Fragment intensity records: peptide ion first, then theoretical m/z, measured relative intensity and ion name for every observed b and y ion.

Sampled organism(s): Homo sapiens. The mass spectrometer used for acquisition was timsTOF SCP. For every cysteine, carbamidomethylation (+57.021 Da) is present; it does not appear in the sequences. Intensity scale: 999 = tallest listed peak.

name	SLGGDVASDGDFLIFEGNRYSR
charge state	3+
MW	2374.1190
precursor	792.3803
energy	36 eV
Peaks
MZ=262.151 abundance=381 id=y2
MZ=315.166 abundance=361 id=b4
MZ=376.694 abundance=999 id=y6++
MZ=425.214 abundance=315 id=y3
MZ=430.193 abundance=283 id=b5
MZ=514.749 abundance=401 id=y8++
MZ=529.262 abundance=315 id=b6
MZ=600.299 abundance=329 id=b7
MZ=627.833 abundance=519 id=y10++
MZ=687.331 abundance=138 id=b8
MZ=701.367 abundance=315 id=y11++
MZ=752.380 abundance=355 id=y6
MZ=787.392 abundance=375 id=y13++
MZ=802.358 abundance=302 id=b9
MZ=844.905 abundance=79 id=y14++
MZ=881.422 abundance=263 id=y7
MZ=888.421 abundance=447 id=y15++
MZ=923.940 abundance=473 id=y16++
MZ=973.474 abundance=342 id=y17++
MZ=974.406 abundance=59 id=b11
MZ=1059.498 abundance=348 id=y19++
MZ=1088.009 abundance=473 id=y20++

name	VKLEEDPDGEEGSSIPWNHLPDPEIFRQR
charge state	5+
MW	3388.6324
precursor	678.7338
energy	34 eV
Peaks
MZ=228.171 abundance=252 id=b2
MZ=300.174 abundance=335 id=b5++
MZ=303.178 abundance=293 id=y2
MZ=360.219 abundance=685 id=y5++
MZ=406.213 abundance=237 id=b7++
MZ=459.279 abundance=103 id=y3
MZ=470.297 abundance=268 id=b4
MZ=473.267 abundance=999 id=y7++
MZ=556.759 abundance=386 id=b10++
MZ=579.307 abundance=474 id=y9++
MZ=599.340 abundance=304 id=b5
MZ=635.849 abundance=433 id=y10++
MZ=704.378 abundance=258 id=y11++
MZ=714.367 abundance=221 id=b6
MZ=719.431 abundance=273 id=y5
MZ=761.400 abundance=417 id=y12++
MZ=811.420 abundance=98 id=b7
MZ=848.474 abundance=505 id=y6
MZ=854.439 abundance=175 id=y13++
MZ=902.966 abundance=304 id=y14++
MZ=945.526 abundance=190 id=y7
MZ=959.508 abundance=268 id=y15++
MZ=983.468 abundance=149 id=b9
MZ=1003.024 abundance=345 id=y16++
MZ=1112.511 abundance=252 id=b10
MZ=1232.604 abundance=118 id=y21++

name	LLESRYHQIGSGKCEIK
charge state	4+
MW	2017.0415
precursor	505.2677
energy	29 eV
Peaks
MZ=411.213 abundance=999 id=y7++
MZ=443.250 abundance=666 id=b4
MZ=450.240 abundance=269 id=b7++
MZ=549.270 abundance=859 id=y4
MZ=570.812 abundance=451 id=b9++
MZ=599.322 abundance=376 id=b10++
MZ=599.351 abundance=730 id=b5
MZ=628.824 abundance=870 id=y11++
MZ=671.349 abundance=193 id=b12++
MZ=677.365 abundance=666 id=y5
MZ=735.397 abundance=516 id=b13++
MZ=762.414 abundance=269 id=b6
MZ=788.407 abundance=419 id=y13++
MZ=821.419 abundance=247 id=y7
MZ=831.923 abundance=827 id=y14++
MZ=878.440 abundance=741 id=y8
MZ=899.473 abundance=215 id=b7
MZ=991.524 abundance=430 id=y9
MZ=1027.532 abundance=623 id=b8